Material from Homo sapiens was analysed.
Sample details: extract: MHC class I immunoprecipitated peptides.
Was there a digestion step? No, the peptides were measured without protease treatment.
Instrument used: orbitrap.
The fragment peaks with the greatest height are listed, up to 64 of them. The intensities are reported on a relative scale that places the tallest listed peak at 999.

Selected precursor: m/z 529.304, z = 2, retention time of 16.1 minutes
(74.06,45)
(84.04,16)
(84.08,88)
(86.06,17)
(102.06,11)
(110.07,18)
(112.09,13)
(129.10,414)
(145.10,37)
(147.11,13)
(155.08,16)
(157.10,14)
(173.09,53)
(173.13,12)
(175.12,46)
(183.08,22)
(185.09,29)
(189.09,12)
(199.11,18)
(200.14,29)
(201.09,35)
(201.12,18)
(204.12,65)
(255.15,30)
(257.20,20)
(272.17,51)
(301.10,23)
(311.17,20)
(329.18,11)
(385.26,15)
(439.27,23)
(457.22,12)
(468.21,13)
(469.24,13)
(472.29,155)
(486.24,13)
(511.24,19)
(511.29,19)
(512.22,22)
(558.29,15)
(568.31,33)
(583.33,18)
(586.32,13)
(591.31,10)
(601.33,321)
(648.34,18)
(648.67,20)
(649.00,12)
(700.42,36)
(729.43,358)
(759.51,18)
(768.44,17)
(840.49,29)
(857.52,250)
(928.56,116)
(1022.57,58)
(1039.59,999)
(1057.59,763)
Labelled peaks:
729.43 → y6+
601.33 → y5+
857.52 → y7+
472.29 → y4+
928.56 → y8+
84.08 → immonium K-NH3
173.09 → a2+
272.17 → y2+
175.12 → y1+
201.09 → b2+
568.31 → b5-H2O+
255.15 → y2-NH3+
840.49 → y7-NH3+
439.27 → b4-H2O+
183.08 → b2-H2O+
311.17 → b3-H2O+
583.33 → y5-H2O+
768.44 → b7-H2O+
84.04 → immonium E-H2O
385.26 → y3+
586.32 → b5+
112.09 → immonium R-NH3
102.06 → a1+
329.18 → b3+
Candidate sequences:
- EAKKESLPR | 99%
Modifications: none | Molecular formula: C45H80N14O15 | Matched intensity: 38% | Backbone bonds with an ion: 8 of 8 | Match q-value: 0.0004